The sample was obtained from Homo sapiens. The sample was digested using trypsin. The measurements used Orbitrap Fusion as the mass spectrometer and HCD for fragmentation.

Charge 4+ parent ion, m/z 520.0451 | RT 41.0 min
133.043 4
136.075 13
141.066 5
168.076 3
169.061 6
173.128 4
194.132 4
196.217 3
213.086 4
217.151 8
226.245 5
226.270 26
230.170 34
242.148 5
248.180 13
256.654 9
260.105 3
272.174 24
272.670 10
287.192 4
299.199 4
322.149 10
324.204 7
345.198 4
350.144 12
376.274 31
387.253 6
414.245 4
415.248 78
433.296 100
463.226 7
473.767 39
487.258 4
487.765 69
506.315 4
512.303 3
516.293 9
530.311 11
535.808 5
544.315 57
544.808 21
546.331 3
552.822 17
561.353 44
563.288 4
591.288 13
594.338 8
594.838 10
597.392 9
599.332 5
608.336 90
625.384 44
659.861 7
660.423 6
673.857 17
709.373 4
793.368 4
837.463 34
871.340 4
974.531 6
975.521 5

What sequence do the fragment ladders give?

The precursor appears at m/z 520.0451 with charge 4+; its neutral mass is 2076.151 Da.

y ladder (C-terminus first), start = water + proton (19.018):
y1 376.274: +357.256 = K(+229.16)
y2 433.296: +57.022 = G
y3 561.353: +128.057 = Q
y4 660.423: +99.070 = V
Difference between MH+ and the last y ion: 1416.74 = an unassigned stretch

b series from the N-terminal end, starting value H+ (1.007):
b1 287.192: +286.185 = G with the terminal +229.16
b2 415.248: +128.056 = Q
b3 512.303: +97.055 = P
b4 625.384: +113.081 = L/I
b6 837.463: +212.079 = maybe D + P; order not shown
b7 974.531: +137.068 = H

Joining the ladders at b 974.531 and y 660.423: 443.21 = an unassigned stretch

Together the steps give [+229.1629]-GQPL{212.079}H{443.21}VQGK[+229.1629], with each open stretch written as its mass. Mass does not tell L from I, so L stands for either.

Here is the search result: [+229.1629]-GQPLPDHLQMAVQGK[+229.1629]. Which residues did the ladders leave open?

- PD: calculated 212.080, observed 212.079
- LQMA: calculated 443.220, observed 443.21
Whole peptide: calculated 2076.156 Da, measured 2076.151.

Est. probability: 99%
Peaks accounted for:
- int(PD), 213.086
- y2++, 217.151
- intact tag, 230.170
- int(LQ), 242.148
- int(QM), 260.105
- y3-NH3++, 272.670
- b1, 287.192
- int(PDH), 350.144
- y1, 376.274
- a2, 387.253
- b2, 415.248
- y2, 433.296
- int(LPDH), 463.226
- b7++, 487.765
- b3, 512.303
- y3, 561.353
- int(PDHLQ), 591.288
- a4, 597.392
- b9-H2O++, 599.332
- b9++, 608.336
- b4, 625.384
- y4, 660.423
- b10++, 673.857
- b11++, 709.373
- b6, 837.463
- b7, 974.531